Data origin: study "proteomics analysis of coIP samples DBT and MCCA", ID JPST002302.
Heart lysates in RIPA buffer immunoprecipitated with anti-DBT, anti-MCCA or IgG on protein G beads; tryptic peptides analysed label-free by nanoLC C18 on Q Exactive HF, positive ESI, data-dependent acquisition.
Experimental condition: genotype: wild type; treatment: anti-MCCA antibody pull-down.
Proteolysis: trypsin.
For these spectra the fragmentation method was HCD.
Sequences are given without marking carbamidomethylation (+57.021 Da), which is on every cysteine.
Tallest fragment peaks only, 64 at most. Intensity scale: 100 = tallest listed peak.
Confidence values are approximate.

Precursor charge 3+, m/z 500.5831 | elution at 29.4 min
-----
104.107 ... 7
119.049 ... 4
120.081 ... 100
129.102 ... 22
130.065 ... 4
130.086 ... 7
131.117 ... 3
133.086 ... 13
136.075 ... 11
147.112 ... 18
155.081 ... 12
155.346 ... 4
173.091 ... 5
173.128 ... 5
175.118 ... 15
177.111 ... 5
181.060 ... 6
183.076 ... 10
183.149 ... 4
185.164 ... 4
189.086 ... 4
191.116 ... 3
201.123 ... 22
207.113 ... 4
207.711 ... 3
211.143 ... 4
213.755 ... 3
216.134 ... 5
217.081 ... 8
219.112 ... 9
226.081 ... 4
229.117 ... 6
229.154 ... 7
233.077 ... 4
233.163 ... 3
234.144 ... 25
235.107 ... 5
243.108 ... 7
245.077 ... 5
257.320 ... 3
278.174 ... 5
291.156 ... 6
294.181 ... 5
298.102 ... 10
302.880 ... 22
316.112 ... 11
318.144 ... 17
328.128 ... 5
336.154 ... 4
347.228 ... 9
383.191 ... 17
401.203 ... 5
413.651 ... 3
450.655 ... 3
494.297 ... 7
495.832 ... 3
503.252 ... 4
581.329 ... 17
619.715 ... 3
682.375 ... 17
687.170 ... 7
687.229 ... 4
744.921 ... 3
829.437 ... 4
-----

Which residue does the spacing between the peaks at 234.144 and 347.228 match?
The step is 113.084; leucine or isoleucine (L/I) has residue mass 113.084 and matches it.

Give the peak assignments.
- y1 +K, 147.112
- y2 +S, 234.144
- y3 +I, 347.228
- y4 +F, 494.297
- y5 +S, 581.329
- y6 +T, 682.375
- y7 +F, 829.437
- b3 +EAD, 316.112
- y1-H2O, 129.102
- y1-NH3, 130.086
- y2-H2O, 216.134
- b2-H2O, 183.076
- b3-H2O, 298.102
- a2, 173.091
- int(IS-CO), 173.128
- int(TS), 189.086
- int(IS), 201.123
- int(SF-CO), 207.113
- int(DI), 229.117
- int(SF), 235.107
- int(QN), 243.108
- int(FTS-H2O), 318.144
- int(FTS), 336.154
- F immonium, 120.081

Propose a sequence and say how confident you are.
  EADIQNFTSFISK, secure, 99%

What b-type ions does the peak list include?
b3.

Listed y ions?
y1, y2, y3, y4, y5, y6 and y7.

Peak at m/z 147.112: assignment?
Ion y1 is the peak at m/z 147.112: the last residue (K), charge 1+.

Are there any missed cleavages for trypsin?
Missed cleavages: none.